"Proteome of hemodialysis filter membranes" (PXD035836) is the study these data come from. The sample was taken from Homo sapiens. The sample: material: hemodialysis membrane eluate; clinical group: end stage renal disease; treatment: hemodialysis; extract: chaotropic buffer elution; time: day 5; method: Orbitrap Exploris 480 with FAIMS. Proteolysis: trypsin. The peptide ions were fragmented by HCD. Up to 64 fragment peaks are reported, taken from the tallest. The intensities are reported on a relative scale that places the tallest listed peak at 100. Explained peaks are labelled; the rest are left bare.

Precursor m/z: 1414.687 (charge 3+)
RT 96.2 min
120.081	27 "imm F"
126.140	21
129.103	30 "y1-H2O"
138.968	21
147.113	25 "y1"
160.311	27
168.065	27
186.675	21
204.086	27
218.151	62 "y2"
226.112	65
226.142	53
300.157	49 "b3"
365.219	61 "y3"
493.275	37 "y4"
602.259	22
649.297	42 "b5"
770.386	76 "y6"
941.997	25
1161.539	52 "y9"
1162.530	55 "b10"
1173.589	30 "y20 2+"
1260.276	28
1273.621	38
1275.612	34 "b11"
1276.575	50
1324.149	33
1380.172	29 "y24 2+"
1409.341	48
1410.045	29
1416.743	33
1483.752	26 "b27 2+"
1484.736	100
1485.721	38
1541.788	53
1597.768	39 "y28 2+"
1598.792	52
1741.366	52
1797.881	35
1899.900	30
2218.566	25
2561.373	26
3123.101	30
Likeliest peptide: LGEFW[+15.9949]LGNDNIHALTAQGTSELRVDLVDFEDNYQFAK
Confidence: 0.40
Neutral mass: 4241.039 Da